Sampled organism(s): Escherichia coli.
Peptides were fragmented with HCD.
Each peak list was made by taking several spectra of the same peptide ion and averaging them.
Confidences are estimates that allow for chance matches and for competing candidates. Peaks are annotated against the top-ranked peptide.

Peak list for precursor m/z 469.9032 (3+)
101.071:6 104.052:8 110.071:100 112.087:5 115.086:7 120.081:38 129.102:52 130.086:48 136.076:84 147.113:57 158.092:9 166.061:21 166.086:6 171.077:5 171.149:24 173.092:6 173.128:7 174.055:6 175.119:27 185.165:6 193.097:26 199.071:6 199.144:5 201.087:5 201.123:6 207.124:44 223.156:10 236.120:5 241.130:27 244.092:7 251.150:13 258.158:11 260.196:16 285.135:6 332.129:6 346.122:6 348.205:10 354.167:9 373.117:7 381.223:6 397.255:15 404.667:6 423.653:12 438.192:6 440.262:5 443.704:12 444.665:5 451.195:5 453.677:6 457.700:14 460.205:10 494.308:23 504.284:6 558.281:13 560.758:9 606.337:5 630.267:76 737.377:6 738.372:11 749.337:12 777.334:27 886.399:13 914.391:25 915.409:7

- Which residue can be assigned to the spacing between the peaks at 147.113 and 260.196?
  Spacing 113.083 -> leucine or isoleucine (L/I), residue mass 113.084.

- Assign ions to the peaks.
  147.113  y1
260.196  y2
397.255  y3
494.308  y4
258.158  b2
630.267  b5
777.334  b6
914.391  b7
457.700  b7(2+)
129.102  y1-H2O
130.086  y1-NH3
241.130  b2-NH3
749.337  a6
886.399  a7
223.156  internal HL-CO
251.150  internal HL
285.135  internal FH
348.205  internal PHL
373.117  internal PC(cam)N(deam)
110.071  imm. H
112.087  imm. R-NH3
120.081  imm. F
915.409  b7 13C

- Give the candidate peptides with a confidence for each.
  TRPC(cam)N(deam)FHPHLK
Reliability: very high